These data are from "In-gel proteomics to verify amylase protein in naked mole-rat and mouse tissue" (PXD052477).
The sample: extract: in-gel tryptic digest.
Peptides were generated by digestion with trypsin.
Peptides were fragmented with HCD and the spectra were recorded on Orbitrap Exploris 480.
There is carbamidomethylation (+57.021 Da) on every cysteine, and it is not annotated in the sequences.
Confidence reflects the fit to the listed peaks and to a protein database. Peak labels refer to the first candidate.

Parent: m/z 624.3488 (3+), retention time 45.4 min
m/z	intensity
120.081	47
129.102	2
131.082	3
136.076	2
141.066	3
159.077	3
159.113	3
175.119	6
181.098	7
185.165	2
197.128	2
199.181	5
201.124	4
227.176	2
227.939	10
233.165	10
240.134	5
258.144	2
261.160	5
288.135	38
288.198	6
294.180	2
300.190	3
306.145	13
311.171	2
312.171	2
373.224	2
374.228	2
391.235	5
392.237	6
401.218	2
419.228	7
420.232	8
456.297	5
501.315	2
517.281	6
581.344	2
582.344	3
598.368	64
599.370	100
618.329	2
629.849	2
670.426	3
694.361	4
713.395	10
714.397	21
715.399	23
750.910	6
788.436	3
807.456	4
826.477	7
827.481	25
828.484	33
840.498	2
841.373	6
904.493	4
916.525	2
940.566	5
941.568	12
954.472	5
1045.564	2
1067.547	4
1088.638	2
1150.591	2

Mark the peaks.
{"y3": 420.232, "y4": 517.281, "y5": 618.329, "y7": 788.436, "y8": 916.525, "y9": 1045.564, "y11^2": 629.849, "y12^2": 694.361, "y13^2": 750.910, "y14^2": 807.456, "b2": 159.077, "b3": 258.144, "b8": 826.477, "y1-H2O": 129.102, "y6-H2O": 713.395, "y6-NH3": 714.397, "b2-H2O": 141.066, "b3-H2O": 240.134, "a2": 131.082}

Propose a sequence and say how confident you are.
ASVLIENVEKGLTPCLK
Certainty: very strong